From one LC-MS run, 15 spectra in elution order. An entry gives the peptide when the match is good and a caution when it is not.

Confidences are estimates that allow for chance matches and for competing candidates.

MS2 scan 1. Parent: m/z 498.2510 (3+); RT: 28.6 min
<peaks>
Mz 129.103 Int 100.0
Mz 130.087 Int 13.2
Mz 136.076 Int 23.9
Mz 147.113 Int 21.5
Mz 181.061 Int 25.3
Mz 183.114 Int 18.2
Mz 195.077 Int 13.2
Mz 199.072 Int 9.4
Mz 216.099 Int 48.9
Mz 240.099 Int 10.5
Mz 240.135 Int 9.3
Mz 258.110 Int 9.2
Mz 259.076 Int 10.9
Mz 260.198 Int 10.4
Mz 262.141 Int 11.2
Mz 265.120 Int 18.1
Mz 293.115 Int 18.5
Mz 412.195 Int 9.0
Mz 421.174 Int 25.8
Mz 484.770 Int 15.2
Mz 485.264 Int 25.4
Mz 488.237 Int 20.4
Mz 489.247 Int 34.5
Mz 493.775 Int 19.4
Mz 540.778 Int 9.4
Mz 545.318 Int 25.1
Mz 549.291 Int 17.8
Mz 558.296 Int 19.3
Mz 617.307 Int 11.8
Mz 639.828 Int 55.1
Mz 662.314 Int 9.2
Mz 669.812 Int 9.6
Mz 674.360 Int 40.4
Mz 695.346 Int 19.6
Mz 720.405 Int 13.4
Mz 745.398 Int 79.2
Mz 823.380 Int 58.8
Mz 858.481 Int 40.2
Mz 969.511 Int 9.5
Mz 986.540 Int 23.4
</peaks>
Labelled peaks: no assignments
Rank 1: unidentified

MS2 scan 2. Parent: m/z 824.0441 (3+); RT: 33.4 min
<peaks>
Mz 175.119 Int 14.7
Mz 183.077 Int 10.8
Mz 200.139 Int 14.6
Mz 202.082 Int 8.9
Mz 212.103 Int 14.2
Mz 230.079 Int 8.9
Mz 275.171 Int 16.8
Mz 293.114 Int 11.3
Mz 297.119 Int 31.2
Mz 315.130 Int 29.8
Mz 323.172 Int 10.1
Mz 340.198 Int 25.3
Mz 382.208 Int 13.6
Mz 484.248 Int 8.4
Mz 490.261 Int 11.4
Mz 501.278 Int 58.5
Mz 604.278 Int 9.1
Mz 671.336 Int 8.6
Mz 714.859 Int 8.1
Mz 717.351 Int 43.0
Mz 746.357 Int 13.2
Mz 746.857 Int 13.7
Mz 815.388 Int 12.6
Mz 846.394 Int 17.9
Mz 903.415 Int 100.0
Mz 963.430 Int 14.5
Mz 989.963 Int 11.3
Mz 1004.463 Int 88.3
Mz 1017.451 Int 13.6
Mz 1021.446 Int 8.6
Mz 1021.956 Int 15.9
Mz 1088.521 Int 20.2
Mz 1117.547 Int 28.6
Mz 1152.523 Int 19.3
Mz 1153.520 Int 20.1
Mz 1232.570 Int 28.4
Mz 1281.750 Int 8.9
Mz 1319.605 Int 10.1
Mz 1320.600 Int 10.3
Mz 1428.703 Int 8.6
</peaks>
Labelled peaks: 275.171 [y3], 490.261 [y5], 1152.523 [y11], 746.357 [y14++], 1021.446 [y18++], 315.130 [b3], 1088.521 [y11-CH4SO], 183.077 [b2-H2O], 297.119 [b3-H2O], 746.857 [y14++ M+1], 1021.956 [y18++ M+1], 1153.520 [y11 M+1]
Rank 1: EANIYEEEPNKPTSM[Oxidation]TESQAGK as its M+1 isotope
Conf.: 80%
Competing matches: EANIYEEEPNKP[Oxidation]TSMTESQAGK as its M+1 isotope (prob. 5%)
These differ only in where the modification sits.

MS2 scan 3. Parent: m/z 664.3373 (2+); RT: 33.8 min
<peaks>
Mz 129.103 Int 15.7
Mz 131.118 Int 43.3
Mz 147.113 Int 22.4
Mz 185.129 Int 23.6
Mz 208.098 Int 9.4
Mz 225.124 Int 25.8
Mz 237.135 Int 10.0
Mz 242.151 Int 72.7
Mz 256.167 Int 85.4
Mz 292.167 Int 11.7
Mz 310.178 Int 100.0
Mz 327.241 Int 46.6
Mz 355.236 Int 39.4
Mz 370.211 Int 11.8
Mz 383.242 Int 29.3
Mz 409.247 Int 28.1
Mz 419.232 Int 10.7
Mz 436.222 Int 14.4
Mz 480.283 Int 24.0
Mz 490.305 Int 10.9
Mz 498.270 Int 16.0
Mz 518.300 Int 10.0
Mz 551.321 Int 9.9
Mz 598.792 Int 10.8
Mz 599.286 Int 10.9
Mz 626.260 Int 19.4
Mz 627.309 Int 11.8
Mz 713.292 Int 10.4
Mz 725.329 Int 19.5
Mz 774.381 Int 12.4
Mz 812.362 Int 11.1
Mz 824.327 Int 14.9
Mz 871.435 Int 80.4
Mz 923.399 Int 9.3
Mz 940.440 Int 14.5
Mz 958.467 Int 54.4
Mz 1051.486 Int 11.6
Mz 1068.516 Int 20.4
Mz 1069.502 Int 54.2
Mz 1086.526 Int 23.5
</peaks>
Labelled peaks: 147.113 [y1], 383.242 [y3], 498.270 [y4], 627.309 [y5], 774.381 [y6], 871.435 [y7], 436.222 [y7++], 958.467 [y8], 1086.526 [y9], 242.151 [b2], 370.211 [b3], 129.103 [y1-H2O], 1068.516 [y9-H2O], 1069.502 [y9-NH3], 598.792 [y10-H2O++], 599.286 [y10-NH3++], 225.124 [b2-NH3], 237.135 [int(HV)], 626.260 [int(PFEDH)], 725.329 [int(PFEDHV)]
Rank 1: LQQSPFEDHVK
Conf.: 99%

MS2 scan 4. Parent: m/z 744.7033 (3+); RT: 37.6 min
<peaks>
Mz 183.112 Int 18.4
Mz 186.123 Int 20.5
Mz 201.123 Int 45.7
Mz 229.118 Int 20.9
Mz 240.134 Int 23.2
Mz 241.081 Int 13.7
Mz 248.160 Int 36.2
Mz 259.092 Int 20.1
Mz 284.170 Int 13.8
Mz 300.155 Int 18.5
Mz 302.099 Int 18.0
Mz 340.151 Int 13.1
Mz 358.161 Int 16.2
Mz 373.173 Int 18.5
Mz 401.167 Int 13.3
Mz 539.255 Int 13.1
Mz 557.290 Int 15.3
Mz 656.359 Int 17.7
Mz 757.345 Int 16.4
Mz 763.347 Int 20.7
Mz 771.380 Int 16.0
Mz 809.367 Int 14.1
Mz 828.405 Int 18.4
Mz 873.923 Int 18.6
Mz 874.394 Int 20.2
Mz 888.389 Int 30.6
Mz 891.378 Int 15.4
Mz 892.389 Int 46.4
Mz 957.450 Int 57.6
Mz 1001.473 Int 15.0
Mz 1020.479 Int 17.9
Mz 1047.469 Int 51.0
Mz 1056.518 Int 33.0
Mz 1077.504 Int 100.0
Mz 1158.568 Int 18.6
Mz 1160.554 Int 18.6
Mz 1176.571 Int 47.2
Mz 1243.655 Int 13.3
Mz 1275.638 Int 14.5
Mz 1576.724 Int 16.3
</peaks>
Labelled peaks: 248.160 [y2], 763.347 [y6], 892.389 [y7], 1020.479 [y8], 1077.504 [y9], 539.255 [y9++], 1176.571 [y10], 1275.638 [y11], 1576.724 [y14], 873.923 [y16++], 373.173 [b3], 557.290 [b5], 656.359 [b6], 771.380 [b7], 828.405 [b8], 957.450 [b9], 1056.518 [b10], 1158.568 [y10-H2O], 240.134 [b2-H2O], 186.123 [int(GK)], 201.123 [int(DI-CO)], 229.118 [int(DI)], 241.081 [int(EE-H2O)], 259.092 [int(EE)], 300.155 [int(DIA)], 302.099 [int(N[Deamidated]GE)], 340.151 [int(EDI-H2O)], 358.161 [int(EDI)], 401.167 [int(VN[Deamidated]GE)]
Rank 1: KEDIAVN[Deamidated]GEVVGKEEEQETK
Conf.: 98%

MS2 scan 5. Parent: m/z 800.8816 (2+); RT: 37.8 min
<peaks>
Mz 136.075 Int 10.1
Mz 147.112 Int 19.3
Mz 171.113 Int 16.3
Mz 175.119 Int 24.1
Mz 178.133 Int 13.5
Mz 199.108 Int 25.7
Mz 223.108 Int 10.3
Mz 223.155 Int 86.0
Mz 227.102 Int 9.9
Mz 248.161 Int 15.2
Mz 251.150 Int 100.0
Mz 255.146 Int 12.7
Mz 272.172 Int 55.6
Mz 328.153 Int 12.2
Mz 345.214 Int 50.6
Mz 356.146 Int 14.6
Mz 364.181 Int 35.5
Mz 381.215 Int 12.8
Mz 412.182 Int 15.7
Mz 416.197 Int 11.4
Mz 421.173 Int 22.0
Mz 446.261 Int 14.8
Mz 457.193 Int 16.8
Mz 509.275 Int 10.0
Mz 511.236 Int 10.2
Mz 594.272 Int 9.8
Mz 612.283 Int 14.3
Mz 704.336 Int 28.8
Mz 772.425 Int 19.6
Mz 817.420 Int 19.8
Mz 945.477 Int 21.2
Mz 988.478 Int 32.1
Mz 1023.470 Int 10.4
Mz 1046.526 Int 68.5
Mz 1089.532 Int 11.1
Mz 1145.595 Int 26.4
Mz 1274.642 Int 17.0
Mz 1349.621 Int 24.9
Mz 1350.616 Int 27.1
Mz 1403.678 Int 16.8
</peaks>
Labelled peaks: 147.112 [y1], 248.161 [y2], 345.214 [y3], 446.261 [y4], 988.478 [y9], 1089.532 [y10], 1349.621 [y12], 251.150 [b2], 511.236 [b4], 612.283 [b5], 1023.470 [b9], 364.181 [b3-H2O], 594.272 [b5-H2O], 223.155 [a2], 171.113 [int(TP-CO)], 199.108 [int(TP)], 328.153 [int(ETP)], 412.182 [int(PANE)], 1350.616 [y12 M+1]
Rank 1: HLMETPANEMTPTK as its M+1 isotope
Conf.: 99%

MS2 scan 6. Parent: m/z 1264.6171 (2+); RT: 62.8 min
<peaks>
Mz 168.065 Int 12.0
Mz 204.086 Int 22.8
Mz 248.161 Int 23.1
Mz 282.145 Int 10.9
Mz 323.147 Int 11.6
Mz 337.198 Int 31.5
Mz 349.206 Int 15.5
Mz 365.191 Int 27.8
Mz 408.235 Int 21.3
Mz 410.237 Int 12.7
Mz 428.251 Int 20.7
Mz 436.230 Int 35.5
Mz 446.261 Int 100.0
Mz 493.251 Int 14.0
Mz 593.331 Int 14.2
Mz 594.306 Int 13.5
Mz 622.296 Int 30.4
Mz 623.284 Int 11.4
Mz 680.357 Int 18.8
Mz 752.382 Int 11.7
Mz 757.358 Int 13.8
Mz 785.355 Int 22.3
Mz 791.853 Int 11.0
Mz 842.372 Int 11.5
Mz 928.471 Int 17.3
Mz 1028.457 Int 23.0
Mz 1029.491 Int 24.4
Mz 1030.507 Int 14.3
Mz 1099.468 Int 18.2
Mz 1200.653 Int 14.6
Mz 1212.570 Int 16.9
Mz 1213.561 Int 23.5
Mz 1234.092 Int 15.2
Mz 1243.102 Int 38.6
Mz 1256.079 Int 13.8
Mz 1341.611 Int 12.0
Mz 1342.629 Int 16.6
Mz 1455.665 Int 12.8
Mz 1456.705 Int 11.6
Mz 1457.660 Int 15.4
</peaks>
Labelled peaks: 248.161 [y2], 349.206 [y3], 446.261 [y4], 593.331 [y5], 680.357 [y6], 928.471 [y8], 365.191 [b4], 436.230 [b5], 493.251 [b6], 622.296 [b7], 785.355 [b8], 842.372 [b9], 1028.457 [b11], 1099.468 [b12], 1212.570 [b13], 1341.611 [b14], 428.251 [y4-H2O], 337.198 [a4], 408.235 [a5], 757.358 [a8], 323.147 [int(GGHA)]
Rank 1: LGGHAGEYGGEALERTFTSFPTTK as its M+2 isotope
Conf.: 90%

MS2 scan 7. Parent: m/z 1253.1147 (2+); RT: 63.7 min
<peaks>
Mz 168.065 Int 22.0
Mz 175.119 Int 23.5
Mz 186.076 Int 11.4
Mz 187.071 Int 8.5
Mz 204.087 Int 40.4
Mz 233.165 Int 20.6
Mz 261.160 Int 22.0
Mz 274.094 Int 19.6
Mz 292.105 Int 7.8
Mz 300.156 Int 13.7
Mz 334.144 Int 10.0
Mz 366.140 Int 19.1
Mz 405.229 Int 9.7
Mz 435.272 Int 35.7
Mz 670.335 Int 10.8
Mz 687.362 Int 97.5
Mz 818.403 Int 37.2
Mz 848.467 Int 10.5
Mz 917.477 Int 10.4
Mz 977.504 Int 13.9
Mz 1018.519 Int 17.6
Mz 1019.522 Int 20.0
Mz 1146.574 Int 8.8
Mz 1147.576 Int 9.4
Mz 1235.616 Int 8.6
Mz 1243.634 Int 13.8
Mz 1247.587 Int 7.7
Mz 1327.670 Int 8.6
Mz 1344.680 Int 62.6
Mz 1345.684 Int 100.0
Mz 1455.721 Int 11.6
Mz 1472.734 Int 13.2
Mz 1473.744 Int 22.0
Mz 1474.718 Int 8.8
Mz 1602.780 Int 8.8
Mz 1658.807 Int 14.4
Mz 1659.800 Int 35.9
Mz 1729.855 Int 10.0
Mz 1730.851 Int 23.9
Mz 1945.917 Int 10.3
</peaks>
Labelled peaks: 175.119 [y1], 405.229 [y3], 687.362 [y6], 818.403 [y7], 917.477 [y8], 1018.519 [y9], 1146.574 [y10], 1344.680 [y12], 1473.744 [y13], 1602.780 [y14], 1659.800 [y15], 1730.851 [y16], 1945.917 [y18], 261.160 [b2], 670.335 [y6-NH3], 1327.670 [y12-NH3], 1455.721 [y13-H2O], 233.165 [a2], 187.071 [int(GE)], 300.156 [int(IGE)], 1019.522 [y9 M+1], 1147.576 [y10 M+1], 1345.684 [y12 M+1]
Rank 1: FIIGESQAGEQ[Deamidated]PTQTVMPGQVMR
Conf.: 60%
Competing matches: FIIGESQAGEQPTQ[Deamidated]TVMPGQVMR (prob. 20%); FIIGESQ[Deamidated]AGEQPTQTVMPGQVMR (prob. 15%)
These differ only in where the modification sits.

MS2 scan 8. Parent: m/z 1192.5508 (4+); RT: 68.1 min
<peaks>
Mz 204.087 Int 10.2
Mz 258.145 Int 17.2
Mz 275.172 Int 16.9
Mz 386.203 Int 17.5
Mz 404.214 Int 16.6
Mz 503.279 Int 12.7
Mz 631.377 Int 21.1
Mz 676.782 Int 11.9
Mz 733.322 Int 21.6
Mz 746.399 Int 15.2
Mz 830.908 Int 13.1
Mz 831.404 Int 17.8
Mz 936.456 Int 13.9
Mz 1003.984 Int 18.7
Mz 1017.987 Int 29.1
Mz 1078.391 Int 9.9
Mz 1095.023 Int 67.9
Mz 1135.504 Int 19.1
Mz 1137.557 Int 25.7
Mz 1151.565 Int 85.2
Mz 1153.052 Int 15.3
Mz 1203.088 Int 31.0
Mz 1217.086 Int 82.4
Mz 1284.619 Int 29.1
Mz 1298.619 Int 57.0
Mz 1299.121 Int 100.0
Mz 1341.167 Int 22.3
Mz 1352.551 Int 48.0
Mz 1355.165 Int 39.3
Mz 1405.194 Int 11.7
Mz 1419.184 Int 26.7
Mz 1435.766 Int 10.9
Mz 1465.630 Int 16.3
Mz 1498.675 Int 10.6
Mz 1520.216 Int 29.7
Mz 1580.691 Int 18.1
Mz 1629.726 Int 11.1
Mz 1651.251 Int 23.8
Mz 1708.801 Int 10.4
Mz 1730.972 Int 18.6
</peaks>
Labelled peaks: 275.172 [y2], 404.214 [y3], 503.279 [y4], 631.377 [y5], 746.399 [y6], 1135.504 [y9], 1352.551 [y11], 676.782 [y11++], 1465.630 [y12], 733.322 [y12++], 830.908 [b14++], 936.456 [b16++], 1017.987 [b17++], 1095.023 [b19++], 1151.565 [b20++], 1217.086 [b21++], 1298.619 [b22++], 1355.165 [b23++], 1419.184 [b24++], 1520.216 [b26++], 1651.251 [b28++], 258.145 [y2-NH3], 386.203 [y3-H2O], 831.404 [b14++ M+1], 1299.121 [b22++ M+1]
Rank 1: TNTFRPTMPEEVTRPNYPGIMYLQSDFDLGC[Carbamidomethyl]NC[Carbamidomethyl]DDKVEQK as its M+1 isotope
Conf.: 90%

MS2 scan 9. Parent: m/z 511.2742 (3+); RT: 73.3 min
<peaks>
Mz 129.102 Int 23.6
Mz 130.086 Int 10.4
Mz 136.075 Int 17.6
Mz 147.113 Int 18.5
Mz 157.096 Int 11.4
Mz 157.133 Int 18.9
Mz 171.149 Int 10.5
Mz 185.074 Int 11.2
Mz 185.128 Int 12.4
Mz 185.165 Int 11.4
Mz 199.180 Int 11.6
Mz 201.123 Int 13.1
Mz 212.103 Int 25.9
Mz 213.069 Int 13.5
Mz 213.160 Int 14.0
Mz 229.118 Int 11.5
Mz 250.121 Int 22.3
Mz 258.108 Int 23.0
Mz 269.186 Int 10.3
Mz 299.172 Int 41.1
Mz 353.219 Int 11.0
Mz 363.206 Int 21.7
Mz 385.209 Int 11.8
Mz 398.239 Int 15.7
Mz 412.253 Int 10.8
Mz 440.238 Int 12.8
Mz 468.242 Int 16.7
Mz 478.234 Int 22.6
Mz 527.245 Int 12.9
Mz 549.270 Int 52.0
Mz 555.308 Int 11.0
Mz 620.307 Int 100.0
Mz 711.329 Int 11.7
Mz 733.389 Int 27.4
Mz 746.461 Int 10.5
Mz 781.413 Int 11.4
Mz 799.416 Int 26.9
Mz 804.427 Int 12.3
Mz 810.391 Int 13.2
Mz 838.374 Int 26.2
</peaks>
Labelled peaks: 147.113 [y1], 250.121 [y2], 363.206 [y3], 478.234 [y4], 549.270 [y5], 620.307 [y6], 733.389 [y7], 804.427 [y8], 799.416 [b7], 129.102 [y1-H2O], 130.086 [y1-NH3], 468.242 [b4-H2O], 781.413 [b7-H2O], 157.133 [int(AL-CO)], 185.128 [int(AL)], 201.123 [int(DI-CO)], 229.118 [int(DI)], 258.108 [int(AAD)], 385.209 [int(EALA)]
Rank 1: EKDILEALAADLCK
Conf.: 99%

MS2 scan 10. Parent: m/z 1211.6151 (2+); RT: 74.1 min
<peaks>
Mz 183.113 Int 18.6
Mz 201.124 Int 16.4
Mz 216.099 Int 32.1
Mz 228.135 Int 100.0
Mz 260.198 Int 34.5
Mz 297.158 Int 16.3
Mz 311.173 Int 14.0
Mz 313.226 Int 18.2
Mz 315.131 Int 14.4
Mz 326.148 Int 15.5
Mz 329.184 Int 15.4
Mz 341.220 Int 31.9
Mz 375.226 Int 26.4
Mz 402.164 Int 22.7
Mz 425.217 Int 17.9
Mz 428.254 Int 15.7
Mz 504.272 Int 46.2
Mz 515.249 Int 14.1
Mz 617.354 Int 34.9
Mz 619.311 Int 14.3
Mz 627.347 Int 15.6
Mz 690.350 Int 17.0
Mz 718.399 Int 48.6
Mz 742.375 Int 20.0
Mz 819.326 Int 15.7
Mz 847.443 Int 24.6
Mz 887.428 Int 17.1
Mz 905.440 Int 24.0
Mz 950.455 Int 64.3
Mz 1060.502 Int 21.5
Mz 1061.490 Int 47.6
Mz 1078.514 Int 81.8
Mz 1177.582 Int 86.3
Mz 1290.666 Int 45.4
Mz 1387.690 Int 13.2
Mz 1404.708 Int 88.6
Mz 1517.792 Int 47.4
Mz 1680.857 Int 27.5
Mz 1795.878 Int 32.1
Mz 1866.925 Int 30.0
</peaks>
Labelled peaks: 260.198 [y2], 375.226 [y3], 504.272 [y4], 617.354 [y5], 718.399 [y6], 847.443 [y7], 950.455 [y8], 1078.514 [y9], 1177.582 [y10], 1290.666 [y11], 1404.708 [y12], 1517.792 [y13], 1680.857 [y14], 1795.878 [y15], 1866.925 [y16], 228.135 [b3], 341.220 [b4], 428.254 [b5], 627.347 [b7], 742.375 [b8], 905.440 [b9], 1060.502 [y9-H2O], 1061.490 [y9-NH3], 1387.690 [y12-NH3], 887.428 [b9-H2O], 313.226 [a4], 183.113 [int(LS-H2O)], 201.124 [int(LS)], 216.099 [int(SQ)], 311.173 [int(LSQ-H2O)], 315.131 [int(QAD)], 329.184 [int(LSQ)], 402.164 [int(SQAD)]
Rank 1: AGVLSQADYLNLVQCETLEDLK
Conf.: 99%

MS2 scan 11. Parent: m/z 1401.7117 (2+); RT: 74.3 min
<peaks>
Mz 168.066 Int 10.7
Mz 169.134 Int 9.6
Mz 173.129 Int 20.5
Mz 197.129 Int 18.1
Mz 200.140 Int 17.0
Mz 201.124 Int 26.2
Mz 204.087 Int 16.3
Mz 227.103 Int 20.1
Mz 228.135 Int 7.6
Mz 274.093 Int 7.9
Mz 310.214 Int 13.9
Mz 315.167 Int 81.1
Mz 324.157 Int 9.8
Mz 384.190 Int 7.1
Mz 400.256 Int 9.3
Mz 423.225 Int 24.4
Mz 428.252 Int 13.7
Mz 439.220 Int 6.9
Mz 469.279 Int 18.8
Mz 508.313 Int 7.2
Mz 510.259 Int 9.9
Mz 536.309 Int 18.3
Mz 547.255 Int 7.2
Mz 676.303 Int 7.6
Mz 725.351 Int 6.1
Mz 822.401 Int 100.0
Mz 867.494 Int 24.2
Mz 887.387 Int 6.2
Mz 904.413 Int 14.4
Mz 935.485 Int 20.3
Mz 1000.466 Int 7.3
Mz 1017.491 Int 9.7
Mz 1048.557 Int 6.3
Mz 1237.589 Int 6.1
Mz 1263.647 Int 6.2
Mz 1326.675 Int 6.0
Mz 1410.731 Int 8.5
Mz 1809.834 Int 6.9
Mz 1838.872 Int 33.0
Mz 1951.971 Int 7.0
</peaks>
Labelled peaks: 439.220 [y3], 510.259 [y4], 725.351 [y6], 822.401 [y7], 935.485 [y8], 1410.731 [y12], 1838.872 [y16], 1951.971 [y17], 201.124 [b2], 315.167 [b3], 428.252 [b4], 173.129 [a2], 400.256 [a4], 169.134 [int(PV-CO)], 197.129 [int(PV)], 200.140 [int(IN-CO)], 227.103 [int(PE)], 228.135 [int(IN)], 310.214 [int(PVL)], 324.157 [int(PEP)], 384.190 [int(PSQA)], 423.225 [int(PEPV)], 536.309 [int(PEPVL)], 547.255 [int(PSQAY)]
Rank 1: SINIPEPVLPSEDFTNLLPSQAYEK as its M+1 isotope
Conf.: 90%

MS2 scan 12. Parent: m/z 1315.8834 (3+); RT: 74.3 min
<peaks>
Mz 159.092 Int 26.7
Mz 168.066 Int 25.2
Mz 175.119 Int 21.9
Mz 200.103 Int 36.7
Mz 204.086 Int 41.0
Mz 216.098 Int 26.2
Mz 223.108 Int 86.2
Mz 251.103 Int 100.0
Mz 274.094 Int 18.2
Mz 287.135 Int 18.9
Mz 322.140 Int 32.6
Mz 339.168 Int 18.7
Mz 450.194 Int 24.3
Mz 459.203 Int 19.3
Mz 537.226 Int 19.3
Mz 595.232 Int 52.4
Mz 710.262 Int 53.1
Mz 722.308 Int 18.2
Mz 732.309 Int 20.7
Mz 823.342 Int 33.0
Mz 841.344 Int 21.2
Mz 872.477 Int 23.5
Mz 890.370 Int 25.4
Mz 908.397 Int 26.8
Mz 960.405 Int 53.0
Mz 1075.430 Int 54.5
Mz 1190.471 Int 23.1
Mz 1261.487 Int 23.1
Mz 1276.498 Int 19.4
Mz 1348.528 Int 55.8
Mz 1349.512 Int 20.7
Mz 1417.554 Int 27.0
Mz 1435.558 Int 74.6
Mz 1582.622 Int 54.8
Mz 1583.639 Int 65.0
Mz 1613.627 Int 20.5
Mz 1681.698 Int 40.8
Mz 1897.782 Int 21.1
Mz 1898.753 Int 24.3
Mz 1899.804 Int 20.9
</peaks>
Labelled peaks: 595.232 [y5], 710.262 [y6], 823.342 [y7], 960.405 [y8], 1075.430 [y9], 1190.471 [y10], 1261.487 [y11], 1348.528 [y12], 1435.558 [y13], 1582.622 [y14], 1681.698 [y15], 841.344 [y15++], 1897.782 [y17], 251.103 [b2], 322.140 [b3], 450.194 [b4], 537.226 [b5], 722.308 [b7], 908.397 [b8], 1417.554 [y13-H2O], 890.370 [b8-H2O], 223.108 [a2], 200.103 [int(AQ)], 216.098 [int(QS)], 287.135 [int(AQS)], 159.092 [immonium W]
Rank 1: SYAQSQGWWTAEDEFNFSEVFSSADDHLDC[Carbamidomethyl]C[Carbamidomethyl]AGK as its M+1 isotope
Conf.: 95%

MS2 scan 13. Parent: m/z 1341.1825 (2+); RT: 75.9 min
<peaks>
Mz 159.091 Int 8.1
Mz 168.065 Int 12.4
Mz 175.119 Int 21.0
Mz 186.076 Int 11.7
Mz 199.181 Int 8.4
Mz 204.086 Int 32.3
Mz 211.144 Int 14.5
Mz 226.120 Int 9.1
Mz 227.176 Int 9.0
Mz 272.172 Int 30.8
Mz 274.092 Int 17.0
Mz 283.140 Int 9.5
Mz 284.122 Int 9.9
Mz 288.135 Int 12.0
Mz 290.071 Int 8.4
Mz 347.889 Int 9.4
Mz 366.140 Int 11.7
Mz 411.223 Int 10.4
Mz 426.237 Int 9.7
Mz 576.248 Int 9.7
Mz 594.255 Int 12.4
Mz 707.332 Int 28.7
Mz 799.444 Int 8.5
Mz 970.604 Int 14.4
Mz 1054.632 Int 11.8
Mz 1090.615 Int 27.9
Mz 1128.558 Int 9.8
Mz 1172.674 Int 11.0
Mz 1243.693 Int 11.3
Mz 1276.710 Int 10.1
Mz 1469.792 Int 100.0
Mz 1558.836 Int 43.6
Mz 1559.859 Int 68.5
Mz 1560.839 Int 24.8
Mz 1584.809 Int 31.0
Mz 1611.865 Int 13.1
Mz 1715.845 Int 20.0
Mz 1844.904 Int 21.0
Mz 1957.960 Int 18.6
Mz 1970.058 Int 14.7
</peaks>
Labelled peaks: 175.119 [y1], 970.604 [y9], 1172.674 [y11], 1243.693 [y12], 1469.792 [y14], 1584.809 [y15], 1715.845 [y16], 1844.904 [y17], 1957.960 [y18], 594.255 [b7-NH3], 707.332 [b8-NH3], 284.122 [int(PDA)]
Rank 1: GNVGPDALIEMDPEASDLSQGILALR
Conf.: 90%

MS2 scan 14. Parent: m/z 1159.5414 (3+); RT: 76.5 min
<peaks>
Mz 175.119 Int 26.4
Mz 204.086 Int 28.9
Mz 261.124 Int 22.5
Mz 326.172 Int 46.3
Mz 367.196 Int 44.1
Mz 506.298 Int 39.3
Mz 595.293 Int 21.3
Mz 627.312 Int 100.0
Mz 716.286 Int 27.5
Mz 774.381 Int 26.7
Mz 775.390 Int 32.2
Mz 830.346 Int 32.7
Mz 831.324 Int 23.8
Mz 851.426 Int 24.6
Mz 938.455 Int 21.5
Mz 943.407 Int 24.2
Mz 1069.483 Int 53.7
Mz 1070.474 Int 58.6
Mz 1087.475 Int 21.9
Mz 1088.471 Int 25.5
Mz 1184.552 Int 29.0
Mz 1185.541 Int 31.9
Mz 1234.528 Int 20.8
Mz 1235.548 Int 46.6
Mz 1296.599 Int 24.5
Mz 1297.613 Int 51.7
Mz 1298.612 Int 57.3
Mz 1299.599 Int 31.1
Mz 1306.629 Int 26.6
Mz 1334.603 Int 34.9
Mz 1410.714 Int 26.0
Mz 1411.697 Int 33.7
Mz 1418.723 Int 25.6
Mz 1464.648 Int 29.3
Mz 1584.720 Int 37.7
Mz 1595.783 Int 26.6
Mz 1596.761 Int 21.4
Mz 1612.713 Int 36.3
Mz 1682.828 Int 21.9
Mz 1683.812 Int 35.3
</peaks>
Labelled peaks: 367.196 [y3], 627.312 [y5], 774.381 [y6], 1296.599 [y10], 716.286 [b6], 943.407 [b8], 1087.475 [b10], 1234.528 [b11], 1464.648 [b13], 1185.541 [y20-NH3++], 775.390 [y6 M+1], 1088.471 [b10 M+1], 1297.613 [y10 M+1], 1298.612 [y10 M+2]
Rank 1: RDEDAENLGSFVMFPANGNIDLMYFPYYGK as its M+3 isotope
Conf.: 80%
Competing matches: RDEDAENLGSFVMFPAN[Deamidated]GNIDLMYFPYYGK as its M+2 isotope (prob. 5%)
A deamidated peptide is hard to tell from a heavier isotope of the unmodified one.

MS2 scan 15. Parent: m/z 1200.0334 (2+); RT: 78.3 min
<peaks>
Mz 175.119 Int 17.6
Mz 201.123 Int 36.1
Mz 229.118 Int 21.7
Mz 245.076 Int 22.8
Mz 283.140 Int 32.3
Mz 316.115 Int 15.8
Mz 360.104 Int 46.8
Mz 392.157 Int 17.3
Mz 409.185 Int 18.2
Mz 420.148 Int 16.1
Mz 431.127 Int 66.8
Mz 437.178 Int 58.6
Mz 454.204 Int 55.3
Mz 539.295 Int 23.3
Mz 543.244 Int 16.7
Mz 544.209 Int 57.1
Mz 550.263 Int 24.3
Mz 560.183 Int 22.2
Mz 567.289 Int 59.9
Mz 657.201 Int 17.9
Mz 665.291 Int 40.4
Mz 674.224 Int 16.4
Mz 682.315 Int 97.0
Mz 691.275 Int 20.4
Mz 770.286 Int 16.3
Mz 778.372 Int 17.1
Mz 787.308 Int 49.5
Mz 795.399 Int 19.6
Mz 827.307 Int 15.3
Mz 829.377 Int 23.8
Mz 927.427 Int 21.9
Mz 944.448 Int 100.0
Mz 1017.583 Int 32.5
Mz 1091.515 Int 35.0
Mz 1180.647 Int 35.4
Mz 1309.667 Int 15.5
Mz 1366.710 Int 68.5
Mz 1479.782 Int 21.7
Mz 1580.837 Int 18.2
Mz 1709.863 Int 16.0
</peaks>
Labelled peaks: 944.448 [y9], 1091.515 [y10], 245.076 [b2], 360.104 [b3], 560.183 [b5], 674.224 [b6], 787.308 [b7], 927.427 [y9-NH3], 657.201 [b6-NH3], 770.286 [b7-NH3], 827.307 [b8-NH3], 283.140 [int(PAN)], 316.115 [int(EDA)], 454.204 [int(PANGN)], 567.289 [int(PANGNI)]
Rank 1: DEDAENLGSFVMFPANGNIDLM
Conf.: 90%

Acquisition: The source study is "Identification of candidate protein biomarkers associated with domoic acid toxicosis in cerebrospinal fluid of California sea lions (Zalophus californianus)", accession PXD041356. Source organism: Zalophus californianus. Post-mortem CSF (100 µg protein) lysed in SDS/TEAB, reduced with DTT, alkylated with chloroacetamide, S-Trap trypsin digestion, C18 cleanup; nano-LC C18 65 min gradient on Orbitrap Fusion Lumos, positive mode, DDA with HCD. The digest was prepared with trypsin. The instrument in this experiment was Orbitrap Fusion Lumos.